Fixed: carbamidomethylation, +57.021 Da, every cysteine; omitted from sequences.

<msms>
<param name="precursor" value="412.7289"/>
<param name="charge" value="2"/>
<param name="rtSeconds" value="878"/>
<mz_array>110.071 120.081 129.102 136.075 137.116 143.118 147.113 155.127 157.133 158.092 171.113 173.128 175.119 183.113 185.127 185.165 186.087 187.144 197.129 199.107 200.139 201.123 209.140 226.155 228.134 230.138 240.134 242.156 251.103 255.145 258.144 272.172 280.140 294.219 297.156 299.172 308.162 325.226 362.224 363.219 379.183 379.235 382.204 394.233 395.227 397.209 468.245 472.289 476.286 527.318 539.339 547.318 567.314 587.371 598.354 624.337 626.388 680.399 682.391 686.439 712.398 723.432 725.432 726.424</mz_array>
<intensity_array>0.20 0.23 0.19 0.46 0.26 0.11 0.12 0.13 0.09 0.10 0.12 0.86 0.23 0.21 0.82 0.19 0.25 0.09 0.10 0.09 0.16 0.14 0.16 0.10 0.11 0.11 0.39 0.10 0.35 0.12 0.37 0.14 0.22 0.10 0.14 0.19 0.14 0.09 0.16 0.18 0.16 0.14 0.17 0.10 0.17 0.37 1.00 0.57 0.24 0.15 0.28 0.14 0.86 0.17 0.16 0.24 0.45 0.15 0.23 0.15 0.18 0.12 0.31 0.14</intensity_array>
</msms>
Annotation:
y1: 185.127
b3-H2O: 240.134
b3: 258.144
y3: 397.209
y4: 468.245
y5: 567.314
y6: 680.399
Sequence: GSLVAPDR[Label:13C(6)15N(4)]
Probability correct: 0.99
Mods: a heavy SILAC label on R8
Theoretical neutral mass: 823.4427 Da
Share of listed intensity explained: 27%
Backbone bonds with an ion: 5 of 7
Source protein: Alanine--tRNA ligase, cytoplasmic (AARS1, P49588)
Protein positions: 626-633
Protein's organism: Homo sapiens
Measured neutral mass: 823.443 Da

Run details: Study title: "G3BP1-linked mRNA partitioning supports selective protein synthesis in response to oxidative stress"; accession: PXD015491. Organism: Homo sapiens. Sample details: strain: PC-3; material: cells; extract: streptavidin pull-down of APEX-biotinylated proteins; silac mix: light empty-vector APEX control and heavy APEX-G3BP1. The digest was prepared with trypsin. Instrument: Orbitrap Fusion Lumos, HCD.